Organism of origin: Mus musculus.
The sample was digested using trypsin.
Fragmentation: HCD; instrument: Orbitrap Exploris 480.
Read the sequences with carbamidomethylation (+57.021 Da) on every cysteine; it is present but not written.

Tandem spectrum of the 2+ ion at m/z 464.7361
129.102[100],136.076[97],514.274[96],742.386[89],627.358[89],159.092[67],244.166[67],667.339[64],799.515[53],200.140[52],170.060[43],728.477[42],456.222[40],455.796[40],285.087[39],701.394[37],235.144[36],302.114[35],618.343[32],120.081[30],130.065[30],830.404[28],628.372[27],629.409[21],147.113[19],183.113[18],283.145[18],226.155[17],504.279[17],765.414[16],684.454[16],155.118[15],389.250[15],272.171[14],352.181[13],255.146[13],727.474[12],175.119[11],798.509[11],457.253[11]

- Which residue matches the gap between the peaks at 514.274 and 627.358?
  Between the peaks lies a gap of 113.084, matching leucine or isoleucine (L/I), for which the residue mass is 113.084.

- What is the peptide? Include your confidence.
  WDIGGQPR
Match confidence: 99%

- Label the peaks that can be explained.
  y1 +R at 175.12, y2 +P at 272.17, y4 +GQ at 457.25, y5 +G at 514.27, y6 +I at 627.36, y7 +D at 742.39, b2 +WD at 302.11, y2-NH3 at 255.15, precursor-NH3^2+ at 456.22, immonium W at 159.09